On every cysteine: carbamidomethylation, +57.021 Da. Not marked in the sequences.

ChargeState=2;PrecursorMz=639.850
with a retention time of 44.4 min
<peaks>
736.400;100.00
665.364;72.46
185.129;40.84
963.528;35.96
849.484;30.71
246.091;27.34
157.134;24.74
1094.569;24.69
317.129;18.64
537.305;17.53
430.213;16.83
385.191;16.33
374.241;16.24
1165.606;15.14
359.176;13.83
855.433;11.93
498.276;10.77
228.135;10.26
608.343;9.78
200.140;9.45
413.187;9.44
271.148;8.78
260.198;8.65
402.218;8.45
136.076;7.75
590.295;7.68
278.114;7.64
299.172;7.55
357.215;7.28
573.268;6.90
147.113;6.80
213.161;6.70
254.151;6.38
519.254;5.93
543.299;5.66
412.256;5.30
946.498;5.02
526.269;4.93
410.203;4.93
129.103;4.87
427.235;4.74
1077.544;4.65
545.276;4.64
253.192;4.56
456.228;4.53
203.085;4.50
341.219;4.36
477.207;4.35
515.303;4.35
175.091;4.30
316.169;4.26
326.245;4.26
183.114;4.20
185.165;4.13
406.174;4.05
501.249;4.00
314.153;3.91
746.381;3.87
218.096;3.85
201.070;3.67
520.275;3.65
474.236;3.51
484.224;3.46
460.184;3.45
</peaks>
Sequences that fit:
1. IAMNLAGAYNLK | 99%
Modified residues: none | Calculated monoisotopic mass: 1277.6802 Da | Bond coverage: 11 of 11 | Measured neutral mass: 1277.685 Da | Order not shown by the fragments: none
Fragment assignments:
mz,ion
129.103,y_1-H2O
136.076,Imm-Y
147.113,y_1
157.134,a_2
175.091,internal AM-CO
185.129,b_2
200.140,internal NL-CO
203.085,internal AM
218.096,internal MN-CO
228.135,internal NL
246.091,internal MN
260.198,y_2
278.114,internal YN
299.172,internal NLA
316.169,b_3
317.129,internal AMN
357.215,y_3-NH3
359.176,internal MNL
374.241,y_3
402.218,a_4
406.174,internal GAYN
413.187,b_4-NH3
430.213,b_4
515.303,a_5
520.275,y_4-NH3
526.269,b_5-NH3
537.305,y_4
543.299,b_5
608.343,y_5
665.364,y_6
736.400,y_7
849.484,y_8
946.498,y_9-NH3
963.528,y_9
1077.544,y_10-NH3
1094.569,y_10
1165.606,y_11

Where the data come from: Sample from Homo sapiens. These are HCD spectra.